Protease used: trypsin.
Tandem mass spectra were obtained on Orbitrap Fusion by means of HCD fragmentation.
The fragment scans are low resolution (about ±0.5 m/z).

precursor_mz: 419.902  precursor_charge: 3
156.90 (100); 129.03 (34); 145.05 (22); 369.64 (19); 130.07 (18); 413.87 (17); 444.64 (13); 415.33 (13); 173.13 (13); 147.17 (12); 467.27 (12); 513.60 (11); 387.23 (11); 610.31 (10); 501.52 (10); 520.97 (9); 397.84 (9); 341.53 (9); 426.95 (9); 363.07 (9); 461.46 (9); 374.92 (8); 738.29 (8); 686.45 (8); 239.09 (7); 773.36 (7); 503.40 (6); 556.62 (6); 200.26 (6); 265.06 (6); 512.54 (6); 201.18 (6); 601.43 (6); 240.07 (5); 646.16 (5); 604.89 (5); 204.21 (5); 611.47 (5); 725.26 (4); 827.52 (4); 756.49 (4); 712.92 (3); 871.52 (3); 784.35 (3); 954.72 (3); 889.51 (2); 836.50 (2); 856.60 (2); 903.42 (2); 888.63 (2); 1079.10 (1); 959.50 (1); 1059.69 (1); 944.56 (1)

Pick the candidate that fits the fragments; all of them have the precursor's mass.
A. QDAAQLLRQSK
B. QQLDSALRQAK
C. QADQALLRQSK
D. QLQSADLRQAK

B.

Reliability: 99%
What each peak is:
- 129.03: y1-H2O+ or b2++
- 369.64: b7-H2O++
- 413.87: precursor-H2O+++
- 444.64: y8++
- 147.17: y1+
- 467.27: b4-H2O+
- 387.23: y7++
- 501.52: y9++
- 520.97: b9++
- 738.29: b7-H2O+
- 686.45: y6+
- 239.09: b2-H2O+
- 773.36: y7+
- 871.52: y8-NH3+
- 888.63: y8+